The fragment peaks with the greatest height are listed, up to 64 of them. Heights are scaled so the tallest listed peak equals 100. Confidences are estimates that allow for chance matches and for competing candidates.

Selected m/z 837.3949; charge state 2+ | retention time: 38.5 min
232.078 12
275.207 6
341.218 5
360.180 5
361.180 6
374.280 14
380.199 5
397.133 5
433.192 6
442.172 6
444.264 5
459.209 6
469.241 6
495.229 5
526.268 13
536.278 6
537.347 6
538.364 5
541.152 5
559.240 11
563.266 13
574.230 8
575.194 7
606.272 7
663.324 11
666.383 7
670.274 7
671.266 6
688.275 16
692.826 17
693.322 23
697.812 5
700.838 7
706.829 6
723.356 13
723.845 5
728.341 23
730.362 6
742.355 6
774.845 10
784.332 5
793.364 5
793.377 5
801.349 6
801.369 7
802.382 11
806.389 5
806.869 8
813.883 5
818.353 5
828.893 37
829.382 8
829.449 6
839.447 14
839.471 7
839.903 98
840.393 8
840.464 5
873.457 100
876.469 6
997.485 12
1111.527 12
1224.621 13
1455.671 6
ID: AFAC(+57.02)LNDTDEYVKK, confident, 99%
Modified residues: carbamidomethylation on C4; Theoretical neutral mass: 1672.7767 Da; Precursor mass error: -0.9 ppm; Explained intensity: 26%; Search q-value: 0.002; Precursor neutral mass: 1672.775 Da; Stretches of unproven order: A1-F2, D7-D9
Fragment annotation:
232.078 12 unknown
275.207 6 y2
341.218 5 unknown
360.180 5 unknown
361.180 6 unknown
374.280 14 y3
380.199 5 unknown
397.133 5 unknown
433.192 6 unknown
442.172 6 unknown
444.264 5 unknown
459.209 6 unknown
469.241 6 unknown
495.229 5 unknown
526.268 13 unknown
536.278 6 unknown
537.347 6 y4
538.364 5 unknown
541.152 5 unknown
559.240 11 unknown
563.266 13 b5
574.230 8 unknown
575.194 7 unknown
606.272 7 unknown
663.324 11 unknown
666.383 7 y5
670.274 7 unknown
671.266 6 unknown
688.275 16 unknown
692.826 17 y11^2+
693.322 23 y11^2+ M+1
697.812 5 unknown
700.838 7 unknown
706.829 6 unknown
723.356 13 unknown
723.845 5 unknown
728.341 23 y12^2+
730.362 6 unknown
742.355 6 unknown
774.845 10 unknown
784.332 5 unknown
793.364 5 y13-NH3^2+
793.377 5 unknown
801.349 6 unknown
801.369 7 unknown
802.382 11 unknown
806.389 5 unknown
806.869 8 unknown
813.883 5 unknown
818.353 5 unknown
828.893 37 prec-NH3^2+
829.382 8 unknown
829.449 6 unknown
839.447 14 unknown
839.471 7 unknown
839.903 98 unknown
840.393 8 unknown
840.464 5 unknown
873.457 100 unknown
876.469 6 unknown
997.485 12 y8
1111.527 12 y9
1224.621 13 y10
1455.671 6 y12

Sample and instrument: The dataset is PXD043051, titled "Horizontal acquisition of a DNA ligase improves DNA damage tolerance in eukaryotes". The sample is from Adineta vaga. The protease here was trypsin. Acquired on timsTOF Pro.